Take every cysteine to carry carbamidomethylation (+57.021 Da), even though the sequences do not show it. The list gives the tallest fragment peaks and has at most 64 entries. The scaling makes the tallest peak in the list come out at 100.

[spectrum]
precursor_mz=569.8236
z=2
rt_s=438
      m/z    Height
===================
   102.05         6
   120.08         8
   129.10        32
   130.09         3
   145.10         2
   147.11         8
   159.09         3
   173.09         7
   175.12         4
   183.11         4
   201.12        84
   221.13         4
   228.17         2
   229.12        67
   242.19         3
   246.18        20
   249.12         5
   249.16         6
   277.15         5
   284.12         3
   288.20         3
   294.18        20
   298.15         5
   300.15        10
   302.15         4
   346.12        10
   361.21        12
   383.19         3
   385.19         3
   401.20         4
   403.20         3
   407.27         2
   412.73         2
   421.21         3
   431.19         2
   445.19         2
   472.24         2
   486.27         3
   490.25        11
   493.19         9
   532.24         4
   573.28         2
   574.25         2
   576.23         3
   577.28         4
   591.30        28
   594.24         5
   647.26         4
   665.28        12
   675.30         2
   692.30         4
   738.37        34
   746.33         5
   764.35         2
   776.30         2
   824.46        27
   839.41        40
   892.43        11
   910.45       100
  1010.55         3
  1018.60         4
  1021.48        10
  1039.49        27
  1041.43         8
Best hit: KWPLQPVDR 0.90
Elemental formula: C53H83N15O13; Matched intensity: 6%; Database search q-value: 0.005; Residues the ladder does not order: P3-Q5, P6-D8
Ion assignments: 175.12 -> y1+, 486.27 -> y4+, 824.46 -> y7+, 412.73 -> y7++, 1010.55 -> y8+, 298.15 -> b2-NH3+, 159.09 -> imm(W)

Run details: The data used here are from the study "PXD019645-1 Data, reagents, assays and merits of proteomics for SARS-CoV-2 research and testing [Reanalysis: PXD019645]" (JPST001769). Digested with trypsin. Note that the instrument was Orbitrap Fusion Lumos.